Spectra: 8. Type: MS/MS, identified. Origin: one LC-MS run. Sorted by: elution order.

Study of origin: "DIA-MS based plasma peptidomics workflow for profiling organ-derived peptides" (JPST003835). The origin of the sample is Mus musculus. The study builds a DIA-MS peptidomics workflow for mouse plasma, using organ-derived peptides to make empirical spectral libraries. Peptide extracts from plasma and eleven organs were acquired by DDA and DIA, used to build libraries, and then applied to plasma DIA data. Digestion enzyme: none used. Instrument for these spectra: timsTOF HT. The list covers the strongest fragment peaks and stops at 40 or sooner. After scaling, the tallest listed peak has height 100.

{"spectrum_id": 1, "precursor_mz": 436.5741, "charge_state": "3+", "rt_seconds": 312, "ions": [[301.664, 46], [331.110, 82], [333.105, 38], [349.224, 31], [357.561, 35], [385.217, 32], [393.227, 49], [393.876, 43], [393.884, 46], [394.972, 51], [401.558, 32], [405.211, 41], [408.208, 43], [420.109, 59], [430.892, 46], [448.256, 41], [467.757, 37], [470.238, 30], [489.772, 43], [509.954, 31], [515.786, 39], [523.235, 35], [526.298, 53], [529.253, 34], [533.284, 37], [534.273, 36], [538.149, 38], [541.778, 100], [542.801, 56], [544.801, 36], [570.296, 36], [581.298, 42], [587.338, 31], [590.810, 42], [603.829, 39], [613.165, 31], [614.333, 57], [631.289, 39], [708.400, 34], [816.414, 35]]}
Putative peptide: KPPAVTNTKAGHS, 90%
Cleavages seen: 4 of 12
Residues the ladder does not order: P3-V5, T6-N7, T8-S13
Fragment matches:
541.778 → y11(2+)
430.892 → parent-NH3(3+)
408.208 → y8(2+)
393.876 → y12(3+)
581.298 → y12-H2O(2+)
708.400 → b7

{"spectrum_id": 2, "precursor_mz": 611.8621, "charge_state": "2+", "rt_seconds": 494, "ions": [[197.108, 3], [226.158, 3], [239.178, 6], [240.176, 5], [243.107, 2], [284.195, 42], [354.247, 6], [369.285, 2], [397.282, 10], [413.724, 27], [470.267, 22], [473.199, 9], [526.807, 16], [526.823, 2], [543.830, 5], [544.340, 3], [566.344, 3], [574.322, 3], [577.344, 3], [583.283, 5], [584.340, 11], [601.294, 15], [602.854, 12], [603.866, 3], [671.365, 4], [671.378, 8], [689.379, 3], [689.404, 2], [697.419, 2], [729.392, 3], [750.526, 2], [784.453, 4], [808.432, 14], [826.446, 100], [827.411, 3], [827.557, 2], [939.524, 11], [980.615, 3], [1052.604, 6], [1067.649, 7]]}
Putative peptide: AVLLPKKTESH, 99%
Cleavages seen: 8 of 10
Residues the ladder does not order: A1-V2, T8-E9
Fragment matches:
826.446 → y7
284.195 → b3
413.724 → y7(2+)
470.267 → y8(2+)
526.807 → y9(2+)
601.294 → y5
808.432 → y7-H2O
602.854 → parent-H2O(2+)
939.524 → y8
584.340 → PKKTE internal
397.282 → b4
473.199 → y4
1067.649 → b10
1052.604 → y9
354.247 → PKK internal
583.283 → y5-H2O
729.392 → y6
980.615 → b9
243.107 → y2
369.285 → a4
750.526 → b7

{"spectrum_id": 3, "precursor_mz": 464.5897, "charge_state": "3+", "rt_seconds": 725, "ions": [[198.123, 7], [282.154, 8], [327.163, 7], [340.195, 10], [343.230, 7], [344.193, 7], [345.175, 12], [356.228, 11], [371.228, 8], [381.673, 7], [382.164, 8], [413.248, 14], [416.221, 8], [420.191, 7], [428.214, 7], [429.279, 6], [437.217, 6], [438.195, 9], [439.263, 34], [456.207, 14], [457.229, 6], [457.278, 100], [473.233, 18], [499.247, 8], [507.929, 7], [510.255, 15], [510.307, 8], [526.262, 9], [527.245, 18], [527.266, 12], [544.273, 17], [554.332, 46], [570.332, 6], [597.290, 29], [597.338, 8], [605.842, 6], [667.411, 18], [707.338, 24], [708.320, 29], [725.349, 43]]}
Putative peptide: NKITPIQSKEAY, 99%
Cleavages seen: 9 of 11
Residues the ladder does not order: N1-I3
Fragment matches:
457.278 → b4
554.332 → b5
725.349 → y6
439.263 → b4-H2O
708.320 → y6-NH3
597.290 → y5
707.338 → y6-H2O
473.233 → QSKE internal
667.411 → b6
510.255 → y4
356.228 → b3
382.164 → y3
597.338 → b11-NH3(2+)
344.193 → QSK internal
570.332 → b10(2+)
605.842 → b11(2+)

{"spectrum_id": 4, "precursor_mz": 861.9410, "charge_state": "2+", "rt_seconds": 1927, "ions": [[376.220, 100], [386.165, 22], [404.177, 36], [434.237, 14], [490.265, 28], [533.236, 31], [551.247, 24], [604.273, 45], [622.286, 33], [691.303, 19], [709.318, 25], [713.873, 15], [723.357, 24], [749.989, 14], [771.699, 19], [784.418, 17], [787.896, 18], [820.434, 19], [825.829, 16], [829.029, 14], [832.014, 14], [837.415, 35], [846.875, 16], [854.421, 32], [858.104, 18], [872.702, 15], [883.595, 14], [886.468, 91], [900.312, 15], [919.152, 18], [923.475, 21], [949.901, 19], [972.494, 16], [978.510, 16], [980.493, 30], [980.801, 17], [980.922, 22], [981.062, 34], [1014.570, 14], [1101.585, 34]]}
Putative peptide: TGSSAFASKPPTTNPFL, 90%
Cleavages seen: 7 of 16
Residues the ladder does not order: T1-A5, P10-T13, P15-L17
Fragment matches:
376.220 → y3
886.468 → y8
604.273 → b7-H2O
404.177 → b5
837.415 → b9
1101.585 → y10
622.286 → b7
533.236 → b6-H2O
490.265 → y4
709.318 → b8
551.247 → b6
386.165 → b5-H2O
691.303 → b8-H2O
434.237 → FASK internal
1014.570 → y9

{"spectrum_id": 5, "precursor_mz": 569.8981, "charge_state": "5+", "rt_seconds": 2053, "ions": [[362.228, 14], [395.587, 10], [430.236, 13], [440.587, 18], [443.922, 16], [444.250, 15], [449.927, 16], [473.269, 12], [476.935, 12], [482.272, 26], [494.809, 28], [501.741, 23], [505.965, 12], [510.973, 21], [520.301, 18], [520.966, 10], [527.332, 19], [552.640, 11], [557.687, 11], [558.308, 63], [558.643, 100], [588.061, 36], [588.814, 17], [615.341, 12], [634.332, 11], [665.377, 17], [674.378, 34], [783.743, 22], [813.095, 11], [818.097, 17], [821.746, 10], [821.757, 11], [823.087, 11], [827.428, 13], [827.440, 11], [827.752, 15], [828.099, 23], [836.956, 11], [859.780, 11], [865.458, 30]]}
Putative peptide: REKLPVHKSGNTPLDMNQFRMLFS, 90%
Cleavages seen: 8 of 23
Residues the ladder does not order: R1-L4, P5-V6, H7-K8, S9-T12, L14-D15, M16-R20, L22-S24
Fragment matches:
558.643 → b15(3+)+i
558.308 → b15(3+)
674.378 → b12(2+)
494.809 → b8(2+)
482.272 → b13(3+)
783.743 → b20(3+)
527.332 → b4
665.377 → b12-H2O(2+)
449.927 → b12(3+)
362.228 → b6(2+)
827.428 → b21(3+)
615.341 → b11-NH3(2+)
836.956 → b15(2+)

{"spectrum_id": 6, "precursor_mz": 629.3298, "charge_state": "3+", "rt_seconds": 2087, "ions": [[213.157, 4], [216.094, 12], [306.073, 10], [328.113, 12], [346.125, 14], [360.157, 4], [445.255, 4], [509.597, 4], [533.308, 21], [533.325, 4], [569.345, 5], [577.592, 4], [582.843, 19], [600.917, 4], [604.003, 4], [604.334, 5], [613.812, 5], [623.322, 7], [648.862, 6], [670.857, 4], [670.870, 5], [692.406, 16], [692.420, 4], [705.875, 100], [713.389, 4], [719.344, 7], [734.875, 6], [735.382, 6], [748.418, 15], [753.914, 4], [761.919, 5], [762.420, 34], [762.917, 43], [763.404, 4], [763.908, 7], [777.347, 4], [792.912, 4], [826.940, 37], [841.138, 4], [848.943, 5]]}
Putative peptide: ALKEIHPYLVMDLEQS, 90%
Cleavages seen: 6 of 15
Residues the ladder does not order: A1-H6, P7-L9, M11-D12, Q15-S16
Fragment matches:
705.875 → b12(2+)
762.917 → b13(2+)+i
826.940 → b14(2+)
762.420 → b13(2+)
533.308 → b9(2+)
582.843 → b10(2+)
692.406 → b6
346.125 → y3-NH3
719.344 → PYLVMD internal
623.322 → parent-H2O(3+)
360.157 → MDL internal

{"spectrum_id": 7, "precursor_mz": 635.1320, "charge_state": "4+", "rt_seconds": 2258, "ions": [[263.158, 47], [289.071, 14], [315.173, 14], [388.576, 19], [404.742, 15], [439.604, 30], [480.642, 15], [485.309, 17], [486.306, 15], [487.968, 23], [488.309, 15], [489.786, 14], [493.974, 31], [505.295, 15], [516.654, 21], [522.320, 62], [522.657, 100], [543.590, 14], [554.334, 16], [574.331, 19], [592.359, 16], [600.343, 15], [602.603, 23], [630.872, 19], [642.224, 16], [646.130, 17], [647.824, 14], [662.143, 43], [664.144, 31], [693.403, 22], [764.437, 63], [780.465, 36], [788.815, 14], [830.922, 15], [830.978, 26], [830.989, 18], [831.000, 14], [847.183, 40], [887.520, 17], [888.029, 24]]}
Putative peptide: ASRLPPAALTLKQFMRRQQVLL, 90%
Cleavages seen: 7 of 21
Residues the ladder does not order: A1-R3, L4-P5, P6-A7, L11-F14, M15-L22
Fragment matches:
764.437 → b8
522.320 → y8(2+)
263.158 → b5(2+)
780.465 → y12(2+)
888.029 → y14(2+)+i
693.403 → b7
630.872 → parent-NH3(4+)
830.989 → y13(2+)
887.520 → y14(2+)
554.334 → y13(3+)
489.786 → b10(2+)
315.173 → b3

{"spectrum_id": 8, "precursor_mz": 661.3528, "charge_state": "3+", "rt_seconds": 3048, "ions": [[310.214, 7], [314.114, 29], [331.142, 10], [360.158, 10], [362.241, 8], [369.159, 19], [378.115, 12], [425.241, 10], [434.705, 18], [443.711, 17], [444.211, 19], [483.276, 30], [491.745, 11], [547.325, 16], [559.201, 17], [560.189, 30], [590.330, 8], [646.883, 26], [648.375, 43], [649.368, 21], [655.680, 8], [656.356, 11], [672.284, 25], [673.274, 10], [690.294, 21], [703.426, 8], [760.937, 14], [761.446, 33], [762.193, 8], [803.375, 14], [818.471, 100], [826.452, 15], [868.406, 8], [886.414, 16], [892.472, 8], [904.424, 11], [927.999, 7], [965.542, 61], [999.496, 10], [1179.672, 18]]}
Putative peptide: QAMMDIITLFGLTANSKK, 99%
Cleavages seen: 12 of 17
Residues the ladder does not order: Q1-M3, A14-N15, S16-K18
Fragment matches:
818.471 → y8
965.542 → y9
648.375 → y6
761.446 → y7
560.189 → b5-NH3
483.276 → y9(2+)
314.114 → b3-NH3
646.883 → y12(2+)
672.284 → b6-H2O
690.294 → b6
1179.672 → y11
559.201 → b5-H2O
886.414 → b8-H2O
547.325 → y5
826.452 → y15(2+)
760.937 → y14(2+)
803.375 → b7
378.115 → MMD internal
904.424 → b8
360.158 → MDI internal
673.274 → b6-NH3
331.142 → b3
999.496 → b9-H2O
655.680 → parent-NH3(3+)
362.241 → y3
703.426 → y13(2+)
590.330 → y11(2+)